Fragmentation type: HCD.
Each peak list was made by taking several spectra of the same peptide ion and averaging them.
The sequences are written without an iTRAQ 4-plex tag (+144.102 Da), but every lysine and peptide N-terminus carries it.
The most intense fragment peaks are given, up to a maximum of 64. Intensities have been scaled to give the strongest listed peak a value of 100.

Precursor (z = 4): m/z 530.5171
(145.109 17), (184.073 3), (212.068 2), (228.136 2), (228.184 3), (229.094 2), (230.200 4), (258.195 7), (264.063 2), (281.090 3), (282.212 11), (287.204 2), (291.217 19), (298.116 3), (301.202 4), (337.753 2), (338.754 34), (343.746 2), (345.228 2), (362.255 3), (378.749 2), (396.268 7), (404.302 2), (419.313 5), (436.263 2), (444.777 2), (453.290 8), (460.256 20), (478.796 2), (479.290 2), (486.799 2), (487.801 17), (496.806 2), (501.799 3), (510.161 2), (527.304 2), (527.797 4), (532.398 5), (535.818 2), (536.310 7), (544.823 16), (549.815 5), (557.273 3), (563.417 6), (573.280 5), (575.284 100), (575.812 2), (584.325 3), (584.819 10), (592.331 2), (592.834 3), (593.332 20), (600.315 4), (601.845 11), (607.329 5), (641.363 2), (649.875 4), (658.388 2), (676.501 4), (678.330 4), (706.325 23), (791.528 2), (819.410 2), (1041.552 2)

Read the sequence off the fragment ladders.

The precursor ion (m/z 530.5171, charge 4+) has a neutral mass of 2118.039 Da.

y ladder from the C-terminus, baseline water + proton = 19.018:
y1 291.217: +272.199 = K(+144.10)
y2 563.417: +272.200 = K(+144.10)
y3 676.501: +113.084 = L/I
y4 791.528: +115.027 = D
From the last y ion to the intact peptide (MH+): 1327.52 = a gap, left open

Stepping through the b ions from the N-terminus, beginning from a proton (1.007):
b1 258.195: +257.188 = L/I with the terminal +144.10
b2 345.228: +87.033 = S
b3 460.256: +115.028 = D
b4 575.284: +115.028 = D
b5 706.325: +131.041 = M
b6 819.410: +113.085 = L/I

b 819.410 plus y 791.528 differs from the neutral mass plus two protons by 509.12 = a gap, left open

The steps fix LSDDML[gap 509.12]DLKK, where a mass stands for residues that they leave open. I and L are not distinguished.

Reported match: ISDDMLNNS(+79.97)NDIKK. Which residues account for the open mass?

Gap 509.12 -> NNS(+79.97)N (509.127)
Calculated mass 2118.039 Da; observed 2118.039 Da.

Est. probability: 0.99
Peak identities:
575.284  b4
338.754  y3 2+
706.325  b5
460.256  b3
291.217  y1
487.801  y6-H3PO4 2+
145.109  whole tag
544.823  y7-H3PO4 2+
282.212  y2 2+
601.845  y8-H3PO4 2+
453.290  y5 2+
258.195  b1
396.268  y4 2+
563.417  y2
678.330  a5
676.501  y3
230.200  a1
557.273  b4-H2O
228.136  internal LN
444.777  y5-NH3 2+
819.410  b6
658.388  y9-H3PO4 2+
345.228  b2
229.094  internal NN
791.528  y4
510.161  internal S(+79.97)NDI